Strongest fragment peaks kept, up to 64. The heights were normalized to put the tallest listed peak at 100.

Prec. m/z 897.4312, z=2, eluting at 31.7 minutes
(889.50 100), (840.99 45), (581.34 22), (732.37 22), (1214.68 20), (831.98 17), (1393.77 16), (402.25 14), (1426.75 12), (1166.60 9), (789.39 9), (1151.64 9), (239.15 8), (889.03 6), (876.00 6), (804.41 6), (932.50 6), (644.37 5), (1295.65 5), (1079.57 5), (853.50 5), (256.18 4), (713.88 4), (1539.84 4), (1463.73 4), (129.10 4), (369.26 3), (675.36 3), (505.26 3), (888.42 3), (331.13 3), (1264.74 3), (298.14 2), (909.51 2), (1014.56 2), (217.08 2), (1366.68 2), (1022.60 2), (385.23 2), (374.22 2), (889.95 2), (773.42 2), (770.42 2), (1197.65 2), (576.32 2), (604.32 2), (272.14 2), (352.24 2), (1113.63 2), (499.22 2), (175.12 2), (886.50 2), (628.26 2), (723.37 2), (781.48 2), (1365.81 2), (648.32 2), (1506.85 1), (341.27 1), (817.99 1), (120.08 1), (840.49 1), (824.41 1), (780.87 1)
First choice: SENPAESFKEAVMAAGR
Assignment confidence: confident, 99%
Modified residues: none | Elemental formula: C75H120N22O27S | Calculated monoisotopic mass: 1792.8414 Da | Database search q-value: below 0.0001 | Organism: Methanococcus maripaludis | Neutral mass: 1792.848 Da | Residues the ladder does not order: S1-E2, A14-G16
Labelled peaks:
- 120.08: imm(F)
- 175.12: y1
- 217.08: b2
- 298.14: int(PAE)
- 331.13: b3
- 374.22: y4
- 499.22: b5
- 505.26: y5
- 604.32: y6
- 628.26: b6
- 648.32: y12(2+)
- 675.36: y7
- 723.37: y14-18(2+)
- 732.37: y14(2+)
- 789.39: y15(2+)
- 804.41: y8
- 888.42: precursor-18(2+)
- 932.50: y9
- 1079.57: y10
- 1166.60: y11
- 1295.65: y12
- 1366.68: y13
- 1463.73: y14
Probable second peptide in the scan: VRIPDTVQIEIELRN (2+), giving b2 256.18, b3 369.26, y3 402.25, b5 581.34, y5 644.37, y6 773.42, y7 886.50, b8 909.51, y8 1014.56, b9 1022.60, y9 1113.63, b10 1151.64, y10 1214.68, b12 1393.77, y12 1426.75, b13 1506.85, y13 1539.84

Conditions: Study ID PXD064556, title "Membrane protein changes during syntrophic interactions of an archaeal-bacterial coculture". The study's record names Nitratidesulfovibrio vulgaris str. Hildenborough and Methanococcus maripaludis S2. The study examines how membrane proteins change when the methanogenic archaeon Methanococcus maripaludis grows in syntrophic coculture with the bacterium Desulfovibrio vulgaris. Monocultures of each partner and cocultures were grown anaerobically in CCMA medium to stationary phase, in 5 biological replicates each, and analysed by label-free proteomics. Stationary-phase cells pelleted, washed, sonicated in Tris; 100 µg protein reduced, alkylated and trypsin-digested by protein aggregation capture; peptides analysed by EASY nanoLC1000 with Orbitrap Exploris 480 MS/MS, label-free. Recorded for this sample: treatment: monoculture; material: whole cells; medium: CCMA medium, anaerobic, 37 °C; time: stationary phase. Enzyme: trypsin. Instrument used: Orbitrap Exploris 480. Fragmentation used: HCD.